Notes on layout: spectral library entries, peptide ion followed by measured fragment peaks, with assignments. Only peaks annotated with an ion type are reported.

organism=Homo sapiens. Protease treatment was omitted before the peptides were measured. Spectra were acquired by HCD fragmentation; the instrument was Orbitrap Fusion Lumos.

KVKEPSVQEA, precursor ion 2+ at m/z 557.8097
201.0871 100 y2-H2O
219.0973 21 y2
228.1707 12 b2
329.1457 36 y3-H2O
330.1298 13 y3-NH3
347.1571 20 y3
356.2658 15 b3
384.7351 11 b7++
412.2203 14 PSVQ internal
440.2502 28 b8-NH3++
448.7635 50 b8++
467.2979 36 b4-H2O
485.3090 27 b4
504.2791 19 b9-H2O++
504.7732 29 b9-NH3++
513.2853 55 b9++
549.2975 49 p-NH3++
630.3100 38 y6
750.4521 20 b7-H2O
768.4630 78 b7
878.5134 13 b8-H2O
879.4947 12 b8-NH3
887.4479 40 y8
896.5206 84 b8
986.5154 27 y9
Est. probability: 99%

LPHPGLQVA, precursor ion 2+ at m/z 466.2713
110.0713 6 imm. H
183.1492 3 a2
189.1233 24 y2
207.1240 2 PH-CO internal
235.1190 9 PH internal
251.6420 2 b5++
268.1656 2 PGL internal
299.1715 2 y3-H2O
308.1844 3 b6++
330.1923 3 b3-H2O
348.2028 22 b3
363.7002 3 b7-NH3++
372.2133 28 b7++
396.2238 15 PGLQ internal
405.2240 5 HPGL internal
495.2939 3 PGLQV internal
502.2773 8 b5
584.3397 4 y6
587.3690 3 a6
615.3615 31 b6
630.3362 24 PHPGLQ internal
715.4261 6 a7
726.3912 3 b7-NH3
743.4198 100 b7
814.4910 2 a8
818.4478 3 y8
825.4600 2 b8-NH3
842.4867 11 b8
Est. probability: 99%

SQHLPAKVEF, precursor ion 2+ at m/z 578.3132
110.0714 32 imm. H
120.0809 33 imm. F
166.0865 18 y1
216.0978 18 b2
277.1182 37 y2-H2O
297.1921 28 PAK internal
335.1461 29 b3-H2O
353.1569 87 b3
396.2605 34 PAKV internal
431.2505 9 b8++
438.2465 22 a4
466.2408 49 b4
470.7664 19 y8++
495.7721 10 b9++
522.2935 10 y4
525.3033 28 PAKVE internal
634.3319 17 b6
690.3827 100 y6
762.4272 8 b7
803.4680 25 y7
843.4849 8 b8-H2O
940.5290 15 y8
Est. probability: 99%